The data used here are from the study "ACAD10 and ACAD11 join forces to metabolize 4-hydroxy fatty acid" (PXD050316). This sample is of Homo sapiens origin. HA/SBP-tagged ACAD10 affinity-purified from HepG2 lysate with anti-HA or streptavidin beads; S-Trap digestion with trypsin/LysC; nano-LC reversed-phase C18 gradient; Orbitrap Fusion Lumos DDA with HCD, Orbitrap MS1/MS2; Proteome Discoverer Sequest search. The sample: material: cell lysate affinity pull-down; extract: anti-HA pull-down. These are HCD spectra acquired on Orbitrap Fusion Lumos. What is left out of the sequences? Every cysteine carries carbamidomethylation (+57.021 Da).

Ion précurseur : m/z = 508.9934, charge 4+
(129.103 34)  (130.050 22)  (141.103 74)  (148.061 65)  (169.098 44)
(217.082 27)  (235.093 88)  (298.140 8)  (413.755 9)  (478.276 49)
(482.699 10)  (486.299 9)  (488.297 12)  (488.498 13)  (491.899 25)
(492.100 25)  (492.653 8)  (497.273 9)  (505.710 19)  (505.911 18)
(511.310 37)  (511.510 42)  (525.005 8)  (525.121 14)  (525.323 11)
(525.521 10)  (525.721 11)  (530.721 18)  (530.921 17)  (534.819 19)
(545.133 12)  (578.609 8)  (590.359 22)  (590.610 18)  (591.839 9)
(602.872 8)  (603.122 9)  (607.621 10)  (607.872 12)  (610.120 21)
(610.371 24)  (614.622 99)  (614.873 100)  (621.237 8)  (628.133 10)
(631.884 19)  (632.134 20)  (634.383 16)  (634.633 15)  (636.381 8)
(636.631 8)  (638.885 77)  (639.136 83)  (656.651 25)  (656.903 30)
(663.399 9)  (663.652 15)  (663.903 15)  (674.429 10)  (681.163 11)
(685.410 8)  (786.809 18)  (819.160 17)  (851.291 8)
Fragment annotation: y1 +E at 148.061, y5 at 621.237, y7 +DD at 851.291, b7++ at 413.755, b8++ +E at 478.276, b9++ +L at 534.819, b10++ +N at 591.839, y1-H2O at 130.050, b4-NH3 at 511.310
Suggested sequence: RRKSQVAELNDDDKDDE
Estimated confidence: strong, 90%
Alternative assignments: none
Mods: none | Chemical formula: C80H133N27O35 | Calculated mass: 2031.9457 Da | Mass error: -0.6 ppm | Explained intensity: 15% | Cleavages seen: 6 of 16 | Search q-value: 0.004 | Source protein: MKI67 FHA domain-interacting nucleolar phosphoprotein (NIFK, Q9BYG3) | Residues: 244-260 | Precursor neutral mass: 2031.944 Da